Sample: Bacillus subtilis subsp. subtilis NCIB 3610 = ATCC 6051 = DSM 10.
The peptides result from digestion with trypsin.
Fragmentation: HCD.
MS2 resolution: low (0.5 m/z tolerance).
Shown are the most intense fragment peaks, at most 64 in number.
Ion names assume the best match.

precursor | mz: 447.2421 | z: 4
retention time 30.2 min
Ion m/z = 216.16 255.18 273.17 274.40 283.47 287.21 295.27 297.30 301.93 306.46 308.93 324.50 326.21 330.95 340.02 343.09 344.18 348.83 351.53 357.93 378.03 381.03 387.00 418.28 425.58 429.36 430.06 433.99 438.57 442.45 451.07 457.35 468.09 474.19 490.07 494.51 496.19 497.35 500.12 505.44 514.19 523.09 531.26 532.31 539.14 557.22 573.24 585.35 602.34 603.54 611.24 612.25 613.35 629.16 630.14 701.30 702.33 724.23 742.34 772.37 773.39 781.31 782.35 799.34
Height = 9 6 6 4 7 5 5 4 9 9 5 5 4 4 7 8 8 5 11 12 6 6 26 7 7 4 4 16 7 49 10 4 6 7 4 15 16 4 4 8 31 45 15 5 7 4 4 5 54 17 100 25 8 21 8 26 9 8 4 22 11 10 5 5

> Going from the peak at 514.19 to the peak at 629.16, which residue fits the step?
Observed difference: 114.97. Matching residue: aspartate (D). Residue mass: 115.03.

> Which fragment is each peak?
y3 418.28
y4 531.26
y5 602.34
y6 701.30
y7 772.37
y8++ 451.07
y9++ 494.51
y10++ 523.09
b4 514.19
b5 629.16
b6 742.34
b7 799.34
b4-H2O 496.19
b5-H2O 611.24
b7-H2O 781.31
b4-H2O iso1 497.35
y4 iso1 532.31
y5 iso1 603.54
b5-H2O iso1 612.25
b5 iso1 630.14
y6 iso1 702.33
y7 iso1 773.39

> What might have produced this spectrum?
#1 ELRDDLGSQAVALRDK: very high

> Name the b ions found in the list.
b4, b5, b6 and b7.